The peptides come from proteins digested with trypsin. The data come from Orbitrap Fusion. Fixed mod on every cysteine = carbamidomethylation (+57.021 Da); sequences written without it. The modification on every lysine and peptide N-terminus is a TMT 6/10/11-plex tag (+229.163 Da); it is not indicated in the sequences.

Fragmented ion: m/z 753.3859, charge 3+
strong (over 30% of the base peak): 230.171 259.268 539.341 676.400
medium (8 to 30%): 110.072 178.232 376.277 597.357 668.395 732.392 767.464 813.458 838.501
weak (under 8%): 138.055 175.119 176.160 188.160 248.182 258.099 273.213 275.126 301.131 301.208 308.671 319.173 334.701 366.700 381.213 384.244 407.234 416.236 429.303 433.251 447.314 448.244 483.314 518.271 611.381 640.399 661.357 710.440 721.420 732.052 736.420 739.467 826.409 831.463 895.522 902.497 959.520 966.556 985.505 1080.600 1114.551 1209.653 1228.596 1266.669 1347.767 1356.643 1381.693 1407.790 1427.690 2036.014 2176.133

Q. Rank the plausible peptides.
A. AM[+15.9949]VNAVAGANEGDHHYK
How sure: 0.99

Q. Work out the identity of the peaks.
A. 110.072 -> imm. H | 230.171 -> cleaved tag | 273.213 -> a1 | 301.208 -> b1 | 376.277 -> y1 | 384.244 -> b2-CH4SO | 407.234 -> y4^2+ | 448.244 -> b2 | 483.314 -> b3-CH4SO | 539.341 -> y2 | 597.357 -> b4-CH4SO | 661.357 -> b4 | 668.395 -> b5-CH4SO | 676.400 -> y3 | 732.052 -> parent-CH4SO^3+ | 732.392 -> b5 | 767.464 -> b6-CH4SO | 813.458 -> y4 | 831.463 -> b6 | 838.501 -> b7-CH4SO | 895.522 -> b8-CH4SO | 902.497 -> b7 | 959.520 -> b8 | 966.556 -> b9-CH4SO | 985.505 -> y6 | 1080.600 -> b10-CH4SO | 1114.551 -> y7 | 1209.653 -> b11-CH4SO | 1228.596 -> y8 | 1266.669 -> b12-CH4SO | 1356.643 -> y10 | 1381.693 -> b13-CH4SO | 1427.690 -> y11

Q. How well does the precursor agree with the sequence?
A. The deviation from the calculated m/z of 753.3845 is +1.9 ppm.

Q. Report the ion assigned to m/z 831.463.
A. At m/z 831.463 the ion is b6, which denotes the first 6 residues (AMVNAV), charge 1+.

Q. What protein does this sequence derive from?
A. Proline--tRNA ligase (proS, O31755), residues 352 to 368.

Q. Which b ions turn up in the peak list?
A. b1, b2, b4, b5, b6, b7 and b8.